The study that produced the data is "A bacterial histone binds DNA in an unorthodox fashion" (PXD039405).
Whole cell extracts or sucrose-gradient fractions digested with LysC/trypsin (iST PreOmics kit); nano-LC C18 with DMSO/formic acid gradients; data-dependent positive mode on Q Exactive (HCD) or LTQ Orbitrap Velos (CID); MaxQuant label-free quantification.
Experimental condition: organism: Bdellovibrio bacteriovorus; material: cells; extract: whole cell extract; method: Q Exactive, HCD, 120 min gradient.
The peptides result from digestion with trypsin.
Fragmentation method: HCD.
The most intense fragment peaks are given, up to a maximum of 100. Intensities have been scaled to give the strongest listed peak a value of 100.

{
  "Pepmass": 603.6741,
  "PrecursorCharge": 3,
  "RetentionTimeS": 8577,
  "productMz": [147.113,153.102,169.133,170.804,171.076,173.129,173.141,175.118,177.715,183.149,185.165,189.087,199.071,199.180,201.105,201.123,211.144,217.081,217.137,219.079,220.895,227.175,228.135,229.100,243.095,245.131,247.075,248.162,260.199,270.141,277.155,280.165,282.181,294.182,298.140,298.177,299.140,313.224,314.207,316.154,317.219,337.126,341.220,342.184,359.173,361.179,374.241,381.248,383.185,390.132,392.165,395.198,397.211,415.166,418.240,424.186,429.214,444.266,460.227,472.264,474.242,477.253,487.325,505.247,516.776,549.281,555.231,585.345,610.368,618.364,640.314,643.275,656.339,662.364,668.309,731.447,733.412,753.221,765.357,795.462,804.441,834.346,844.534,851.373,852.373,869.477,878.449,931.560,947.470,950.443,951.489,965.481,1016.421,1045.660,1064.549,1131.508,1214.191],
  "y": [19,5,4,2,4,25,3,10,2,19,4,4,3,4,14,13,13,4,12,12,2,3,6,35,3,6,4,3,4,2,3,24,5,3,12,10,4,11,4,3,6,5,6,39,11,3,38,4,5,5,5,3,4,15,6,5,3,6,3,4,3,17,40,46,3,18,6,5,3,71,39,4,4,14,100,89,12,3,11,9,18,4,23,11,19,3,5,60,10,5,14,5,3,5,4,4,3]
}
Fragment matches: 147.113 (y1+) | 173.129 (int(LS-CO)) | 183.149 (int(PL-CO)) | 199.180 (int(IL-CO)) | 201.105 (a2+) | 201.123 (int(LS)) | 211.144 (int(PL)) | 217.137 (int(MI-CO)) | 227.175 (int(IL)) | 228.135 (int(LGG)) | 229.100 (b2+) | 245.131 (int(MI)) | 260.199 (y2+) | 277.155 (int(IY)) | 280.165 (int(PLS-H2O)) | 298.177 (int(PLS)) | 314.207 (int(LSI)) | 317.219 (y3+) | 341.220 (int(LGGI)) | 342.184 (b3+) | 359.173 (int(MLGG)) | 374.241 (y4+) | 424.186 (int(YYP)) | 477.253 (a4+) | 487.325 (y5+) | 505.247 (b4+) | 618.364 (y6+) | 640.314 (a5+) | 668.309 (b5+) | 731.447 (y7+) | 765.357 (b6+) | 844.534 (y8+) | 878.449 (b7+) | 931.560 (y9+) | 947.470 (b8-H2O+) | 965.481 (b8+)
Putative peptide: PMIYYPLSILMLGGIK (confidence 99%)
Molecular formula: C87H141N17O20S2
Mass error: +1.4 ppm
Explained intensity: 70%
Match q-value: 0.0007
Precursor neutral mass: 1808.000 Da
Stretches of unproven order: P1-M2